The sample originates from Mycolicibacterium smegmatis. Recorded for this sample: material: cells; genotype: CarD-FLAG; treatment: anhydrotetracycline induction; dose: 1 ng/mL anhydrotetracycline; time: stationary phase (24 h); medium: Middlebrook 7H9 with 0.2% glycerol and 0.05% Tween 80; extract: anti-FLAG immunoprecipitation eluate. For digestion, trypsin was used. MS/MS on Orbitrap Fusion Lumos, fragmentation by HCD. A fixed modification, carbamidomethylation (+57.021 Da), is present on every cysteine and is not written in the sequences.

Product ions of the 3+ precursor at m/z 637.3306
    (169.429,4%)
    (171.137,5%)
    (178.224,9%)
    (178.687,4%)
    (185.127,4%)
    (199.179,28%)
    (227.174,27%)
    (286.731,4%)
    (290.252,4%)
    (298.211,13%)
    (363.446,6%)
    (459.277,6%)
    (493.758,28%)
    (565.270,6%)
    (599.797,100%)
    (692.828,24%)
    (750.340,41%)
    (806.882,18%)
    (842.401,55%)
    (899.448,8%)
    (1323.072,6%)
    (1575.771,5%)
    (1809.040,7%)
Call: ILAIDADPDGGNLADRAGR
How sure: 0.90
Calculated mass: 1908.9654 Da
Matched intensity: 83%
Bond coverage: 7 of 18
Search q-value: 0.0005
Organism: Mycolicibacterium smegmatis
Precursor neutral mass: 1908.970 Da
Order not fixed by the main ion series: A6-D7, P8-D9, G10-D15, R16-R19
What each peak is: 599.797 y12++, 842.401 y17++, 750.340 y15++, 199.179 a2, 493.758 y10++, 227.174 b2, 692.828 y14++, 806.882 y16++, 298.211 b3, 459.277 y4, 185.127 int LA